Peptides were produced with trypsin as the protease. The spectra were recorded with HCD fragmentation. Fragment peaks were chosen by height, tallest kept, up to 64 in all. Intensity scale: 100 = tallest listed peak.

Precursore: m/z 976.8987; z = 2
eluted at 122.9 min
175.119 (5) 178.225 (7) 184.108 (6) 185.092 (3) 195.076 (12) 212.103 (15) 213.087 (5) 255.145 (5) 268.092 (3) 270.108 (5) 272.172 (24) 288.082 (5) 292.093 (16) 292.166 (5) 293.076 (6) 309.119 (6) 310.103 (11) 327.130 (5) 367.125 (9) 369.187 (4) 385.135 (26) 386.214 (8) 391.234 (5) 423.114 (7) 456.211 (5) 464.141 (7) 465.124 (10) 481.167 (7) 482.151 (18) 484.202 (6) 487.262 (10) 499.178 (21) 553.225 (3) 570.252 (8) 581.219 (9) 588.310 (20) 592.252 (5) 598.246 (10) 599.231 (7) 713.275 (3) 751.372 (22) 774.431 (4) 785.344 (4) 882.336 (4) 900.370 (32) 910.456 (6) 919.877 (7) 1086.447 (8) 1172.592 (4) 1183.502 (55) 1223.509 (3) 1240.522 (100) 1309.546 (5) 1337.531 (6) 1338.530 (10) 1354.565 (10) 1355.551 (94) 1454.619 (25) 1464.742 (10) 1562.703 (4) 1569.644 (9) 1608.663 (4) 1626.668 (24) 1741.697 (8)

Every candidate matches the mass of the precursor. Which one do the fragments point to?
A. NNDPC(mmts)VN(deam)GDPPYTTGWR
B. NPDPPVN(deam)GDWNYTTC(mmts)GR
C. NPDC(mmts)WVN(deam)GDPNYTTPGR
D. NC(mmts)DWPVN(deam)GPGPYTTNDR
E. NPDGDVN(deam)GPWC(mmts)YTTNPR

Choose E, NPDGDVN(deam)GPWC(mmts)YTTNPR. Matched b and y fragment ions: 2 for A, 7 for B, 6 for C, 2 for D and 22 for E.

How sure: 0.99
Peak labels: {"175.119": "y1+", "184.108": "a2+", "185.092": "int(PD-CO)", "195.076": "b2-NH3+", "212.103": "b2+", "213.087": "int(PD)", "255.145": "y2-NH3+", "270.108": "int(PDG)", "272.172": "y2+", "288.082": "int(DGD)", "309.119": "b3-H2O+", "310.103": "b3-NH3+", "327.130": "b3+", "367.125": "b4-NH3+", "369.187": "y3-NH3+", "385.135": "int(PDGD)", "386.214": "y3+", "481.167": "b5-H2O+", "482.151": "b5-NH3+", "484.202": "int(PDGDV)", "487.262": "y4+", "499.178": "b5+", "570.252": "a6+", "581.219": "b6-NH3+", "588.310": "y5+", "592.252": "y9++", "598.246": "b6+", "599.231": "int(PDGDVN(deam))", "713.275": "b7+", "751.372": "y6+", "900.370": "y7+", "919.877": "y16++", "1086.447": "y8+", "1183.502": "y9+", "1240.522": "y10+", "1337.531": "y11-H2O+", "1338.530": "y11-NH3+", "1355.551": "y11+", "1454.619": "y12+", "1569.644": "y13+", "1608.663": "y14-H2O+", "1626.668": "y14+", "1741.697": "y15+"}